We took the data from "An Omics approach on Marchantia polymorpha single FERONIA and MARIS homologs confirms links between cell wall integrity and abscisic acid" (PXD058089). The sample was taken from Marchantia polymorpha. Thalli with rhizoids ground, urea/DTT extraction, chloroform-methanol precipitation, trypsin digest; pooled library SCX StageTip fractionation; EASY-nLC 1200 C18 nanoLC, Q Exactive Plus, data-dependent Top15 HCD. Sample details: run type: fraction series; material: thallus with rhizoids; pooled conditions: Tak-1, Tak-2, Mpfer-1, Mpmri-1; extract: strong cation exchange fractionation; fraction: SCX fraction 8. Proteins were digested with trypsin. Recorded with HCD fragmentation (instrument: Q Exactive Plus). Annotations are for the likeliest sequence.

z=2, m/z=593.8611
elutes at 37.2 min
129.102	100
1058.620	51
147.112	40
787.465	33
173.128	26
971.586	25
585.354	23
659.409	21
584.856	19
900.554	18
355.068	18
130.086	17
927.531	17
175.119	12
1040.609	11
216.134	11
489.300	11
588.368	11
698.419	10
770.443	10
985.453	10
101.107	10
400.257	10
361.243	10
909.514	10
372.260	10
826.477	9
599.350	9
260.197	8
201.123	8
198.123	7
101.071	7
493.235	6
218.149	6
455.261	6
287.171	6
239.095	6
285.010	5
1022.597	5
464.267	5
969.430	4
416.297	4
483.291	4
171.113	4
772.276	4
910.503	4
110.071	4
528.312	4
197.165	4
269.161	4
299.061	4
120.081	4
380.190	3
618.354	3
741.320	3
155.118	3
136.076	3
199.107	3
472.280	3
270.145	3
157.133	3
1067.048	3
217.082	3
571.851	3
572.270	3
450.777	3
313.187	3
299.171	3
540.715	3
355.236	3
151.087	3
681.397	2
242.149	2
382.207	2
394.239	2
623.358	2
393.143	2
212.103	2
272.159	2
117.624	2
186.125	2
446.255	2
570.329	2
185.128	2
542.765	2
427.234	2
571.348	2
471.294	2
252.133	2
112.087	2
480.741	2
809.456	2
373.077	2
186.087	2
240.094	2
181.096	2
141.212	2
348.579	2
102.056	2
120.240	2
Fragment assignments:
* 147.112 = y1
* 260.197 = y2
* 361.243 = y3
* 489.300 = y4
* 588.368 = y5
* 659.409 = y6
* 787.465 = y7
* 394.239 = y7++
* 900.554 = y8
* 450.777 = y8++
* 971.586 = y9
* 1058.620 = y10
* 216.134 = b2
* 287.171 = b3
* 400.257 = b4
* 528.312 = b5
* 599.350 = b6
* 698.419 = b7
* 826.477 = b8
* 927.531 = b9
* 464.267 = b9++
* 1040.609 = b10
* 129.102 = y1-H2O
* 130.086 = y1-NH3
* 471.294 = y4-H2O
* 472.280 = y4-NH3
* 571.348 = y5-NH3
* 770.443 = y7-NH3
* 198.123 = b2-H2O
* 199.107 = b2-NH3
* 269.161 = b3-H2O
* 270.145 = b3-NH3
* 681.397 = b7-NH3
* 809.456 = b8-NH3
* 909.514 = b9-H2O
* 910.503 = b9-NH3
* 455.261 = b9-H2O++
* 1022.597 = b10-H2O
* 101.107 = a1
* 372.260 = a4
* 584.856 = p-H2O++
* 585.354 = p-NH3++
* 157.133 = int. AI-CO
* 171.113 = int. AV
* 185.128 = int. AI
* 242.149 = int. IQ
* 272.159 = int. SAI
* 299.171 = int. QAV
* 313.187 = int. AIQ
* 101.071 = immonium Q
Candidate: KSAIQAVQTIK
Est. probability: 0.99
Also possible: -
Modified residues: none
Intensity explained: 74%
Bonds covered: 10 of 10
Measured neutral mass: 1185.708 Da